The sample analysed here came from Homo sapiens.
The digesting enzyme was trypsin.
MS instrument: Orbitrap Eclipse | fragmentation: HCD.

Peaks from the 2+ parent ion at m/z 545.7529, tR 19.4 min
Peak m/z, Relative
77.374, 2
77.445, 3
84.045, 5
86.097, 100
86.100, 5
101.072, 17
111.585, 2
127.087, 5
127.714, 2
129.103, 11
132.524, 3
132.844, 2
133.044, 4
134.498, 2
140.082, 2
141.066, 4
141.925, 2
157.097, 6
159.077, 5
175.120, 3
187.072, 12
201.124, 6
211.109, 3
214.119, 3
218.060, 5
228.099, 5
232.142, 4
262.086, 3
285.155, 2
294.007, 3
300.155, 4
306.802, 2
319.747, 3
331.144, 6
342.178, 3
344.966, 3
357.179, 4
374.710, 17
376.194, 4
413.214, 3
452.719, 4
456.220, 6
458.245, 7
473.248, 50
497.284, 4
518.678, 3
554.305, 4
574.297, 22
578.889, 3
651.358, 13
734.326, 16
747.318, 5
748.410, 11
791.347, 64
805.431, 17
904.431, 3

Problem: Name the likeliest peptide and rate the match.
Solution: ADIGC[Carbamidomethyl]TPGSGR
Reliability: 0.99

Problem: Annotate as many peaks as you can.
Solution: y1 175.120, y2 232.142, y4 376.194, y5 473.248, y6 574.297, y7 734.326, y8 791.347, y9 904.431, y9++ 452.719, b2 187.072, b3 300.155, b4 357.179, y5-NH3 456.220, a2 159.077, int(GC[Carbamidomethyl]) 218.060, int(C[Carbamidomethyl]T) 262.086, int(IGC[Carbamidomethyl]) 331.144, imm. L/I 86.097, imm. C(cam) 133.044

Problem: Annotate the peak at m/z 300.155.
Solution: m/z 300.155 = b3; the first 3 residues (ADI), charge 1+.

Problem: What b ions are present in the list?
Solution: b2, b3 and b4.